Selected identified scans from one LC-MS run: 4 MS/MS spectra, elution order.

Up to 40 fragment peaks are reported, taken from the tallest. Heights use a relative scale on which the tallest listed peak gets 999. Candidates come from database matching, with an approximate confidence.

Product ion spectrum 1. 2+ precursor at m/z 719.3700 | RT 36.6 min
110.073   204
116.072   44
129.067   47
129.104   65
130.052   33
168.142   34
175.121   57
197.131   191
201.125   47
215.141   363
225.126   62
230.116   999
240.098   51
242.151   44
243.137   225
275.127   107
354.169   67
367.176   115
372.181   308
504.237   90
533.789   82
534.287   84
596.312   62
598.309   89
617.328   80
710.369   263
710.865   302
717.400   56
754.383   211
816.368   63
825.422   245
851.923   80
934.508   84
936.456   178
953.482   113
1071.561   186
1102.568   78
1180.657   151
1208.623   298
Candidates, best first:
* EIEIQAHLHHPN (very high)
Bonds covered: 9 of 11
Neutral mass: 1436.725 Da
Fragment annotation: 110.07 Imm-H; 215.14 a2; 225.13 b2-18; 230.12 y2; 242.15 internal IQ; 243.14 b2; 275.13 internal HH; 354.17 b3-18; 367.18 y3; 372.18 b3; 504.24 y4; 533.79 y9^2; 534.29 y9^2 13C; 598.31 y10^2; 617.33 y5; 710.37 precursor-18^2; 710.87 precursor-17^2; 754.38 y6; 825.42 y7; 934.51 b8; 936.46 y8-17; 953.48 y8; 1071.56 b9; 1208.62 b10

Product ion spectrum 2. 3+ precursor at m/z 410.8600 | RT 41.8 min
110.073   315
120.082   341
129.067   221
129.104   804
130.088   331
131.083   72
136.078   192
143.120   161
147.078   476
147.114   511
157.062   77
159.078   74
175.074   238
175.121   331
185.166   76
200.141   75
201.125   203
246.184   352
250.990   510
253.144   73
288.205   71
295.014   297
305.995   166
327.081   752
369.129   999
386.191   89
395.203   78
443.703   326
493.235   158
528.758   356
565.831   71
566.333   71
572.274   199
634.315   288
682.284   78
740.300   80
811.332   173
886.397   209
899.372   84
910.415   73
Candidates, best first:
* SSAVDHGSDEVK (very high)
Bonds covered: 8 of 11
Neutral mass: 1229.558 Da
Fragment annotation: 110.07 Imm-H; 129.10 y1-18; 130.09 y1-17; 147.08 a2; 147.11 y1; 157.06 b2-18; 175.07 b2; 246.18 y2; 386.19 y7^2; 443.70 y8^2; 493.24 y9^2; 528.76 y10^2; 572.27 y11^2; 634.32 y6; 886.40 y8

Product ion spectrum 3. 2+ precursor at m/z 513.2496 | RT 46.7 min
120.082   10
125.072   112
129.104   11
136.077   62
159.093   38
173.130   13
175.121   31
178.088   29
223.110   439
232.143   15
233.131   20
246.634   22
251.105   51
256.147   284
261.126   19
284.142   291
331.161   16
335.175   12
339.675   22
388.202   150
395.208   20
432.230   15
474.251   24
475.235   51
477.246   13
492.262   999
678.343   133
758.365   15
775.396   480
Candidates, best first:
* SYPWPYGR (very high)
Bonds covered: 6 of 7
Neutral mass: 1024.485 Da
Fragment annotation: 136.08 Imm-Y; 159.09 Imm-W; 175.12 y1; 223.11 a2; 232.14 y2; 233.13 internal YP-28; 246.63 y4^2; 251.11 b2; 256.15 internal PW-28; 261.13 internal YP; 284.14 internal PW; 331.16 y5-17^2; 339.68 y5^2; 388.20 y6^2; 395.21 y3; 474.25 y4-18; 475.24 y4-17; 492.26 y4; 678.34 y5; 758.37 y6-17; 775.40 y6

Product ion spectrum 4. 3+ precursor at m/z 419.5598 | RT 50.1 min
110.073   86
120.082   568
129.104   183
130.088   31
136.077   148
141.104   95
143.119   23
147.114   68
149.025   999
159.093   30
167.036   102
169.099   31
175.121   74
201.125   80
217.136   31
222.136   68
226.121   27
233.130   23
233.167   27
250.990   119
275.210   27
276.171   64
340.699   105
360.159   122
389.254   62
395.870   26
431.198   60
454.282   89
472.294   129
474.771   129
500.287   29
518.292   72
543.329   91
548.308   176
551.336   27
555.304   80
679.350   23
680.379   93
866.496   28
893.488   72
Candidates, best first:
* FGWSVHAPSLR (very high)
Bonds covered: 6 of 10
Neutral mass: 1255.658 Da
Fragment annotation: 110.07 Imm-H; 120.08 Imm-F; 159.09 Imm-W; 175.12 y1; 340.70 y6^2; 454.28 y4-18; 472.29 y4; 543.33 y5; 555.30 y10^2; 866.50 y8

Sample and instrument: Source organism: Homo sapiens. Fragmented by HCD.